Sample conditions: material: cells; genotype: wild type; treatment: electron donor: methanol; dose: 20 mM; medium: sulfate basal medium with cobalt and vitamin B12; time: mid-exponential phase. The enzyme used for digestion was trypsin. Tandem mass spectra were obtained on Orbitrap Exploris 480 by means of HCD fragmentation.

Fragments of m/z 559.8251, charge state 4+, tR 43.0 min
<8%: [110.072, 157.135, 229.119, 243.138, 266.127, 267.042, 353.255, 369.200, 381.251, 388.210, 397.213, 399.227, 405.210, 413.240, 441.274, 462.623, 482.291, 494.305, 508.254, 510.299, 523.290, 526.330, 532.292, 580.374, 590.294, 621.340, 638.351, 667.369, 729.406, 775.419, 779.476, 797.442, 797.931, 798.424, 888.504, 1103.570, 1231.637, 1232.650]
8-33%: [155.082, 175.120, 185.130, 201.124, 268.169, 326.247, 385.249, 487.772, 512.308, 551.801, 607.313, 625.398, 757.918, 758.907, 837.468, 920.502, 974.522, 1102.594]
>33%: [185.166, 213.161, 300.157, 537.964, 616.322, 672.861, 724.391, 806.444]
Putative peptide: LVLADIPGLIEGAHLGQGLGHR
Match probability: 99%
Also possible: none close
Modifications: none; Chemical formula: C100H166N30O28; Intensity explained: 88%; Cleavages seen: 18 of 21; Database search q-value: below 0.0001; Source protein: GTPase Obg (obg, A0A4P6HJ29); Order taken from the database: L1-V2, Q17-G18, G20-H21
Fragment ions: y16++ = 806.444 | a2 = 185.166 | y16+++ = 537.964 | internal-LAD = 300.157 | y13++ = 672.861 | y12++ = 616.322 | b2 = 213.161 | y7 = 724.391 | y15++ = 757.918 | y11++ = 551.801 | y12-H2O++ = 607.313 | y8 = 837.468 | internal-DI-CO = 201.124 | b5 = 512.308 | internal-IPG = 268.169 | internal-PG = 155.082 | y9++ = 487.772 | b6 = 625.398 | b3 = 326.247 | y11 = 1102.594 | y18++ = 920.502 | y1 = 175.120 | internal-LA = 185.130 | y14++ = 729.406 | internal-LADI = 413.240 | b8 = 779.476 | y12 isotope = 1232.650 | y12 = 1231.637 | y3 = 369.200 | imm. H = 110.072 | internal-LA-CO = 157.135 | internal-VLAD = 399.227 | y16-NH3++ = 797.931 | y16-H2O++ = 797.442 | internal-IPGL = 381.251 | internal-IE = 243.138 | internal-GAH = 266.127 | y6 = 667.369 | y10++ = 523.290 | b5-H2O = 494.305 | internal-ADIP = 397.213 | internal-DI = 229.119 | y4 = 482.291 | internal-PGLIE = 510.299